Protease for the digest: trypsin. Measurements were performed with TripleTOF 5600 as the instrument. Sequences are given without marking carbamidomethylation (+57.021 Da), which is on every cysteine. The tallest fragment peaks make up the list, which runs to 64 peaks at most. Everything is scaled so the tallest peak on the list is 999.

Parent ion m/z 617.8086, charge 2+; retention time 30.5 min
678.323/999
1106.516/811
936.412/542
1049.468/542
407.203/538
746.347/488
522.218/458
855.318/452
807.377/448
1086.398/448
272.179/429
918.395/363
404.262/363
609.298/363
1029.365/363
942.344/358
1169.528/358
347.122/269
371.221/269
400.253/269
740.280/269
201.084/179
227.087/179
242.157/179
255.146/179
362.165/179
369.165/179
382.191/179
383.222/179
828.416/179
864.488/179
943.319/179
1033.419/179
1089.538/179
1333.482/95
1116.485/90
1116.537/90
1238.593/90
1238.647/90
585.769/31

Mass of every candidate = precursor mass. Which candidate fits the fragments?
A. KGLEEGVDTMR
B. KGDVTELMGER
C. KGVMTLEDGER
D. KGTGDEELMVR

Choice A, KGLEEGVDTMR. Matched b and y ions: 6 for A, 1 for B, 1 for C and 1 for D.

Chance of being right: 0.99
Marked peaks: y3 (407.203) | y6 (678.323) | y7 (807.377) | y8 (936.412) | y10 (1106.516) | b8 (828.416) | y8-H2O (918.395) | parent-NH3^2 (609.298)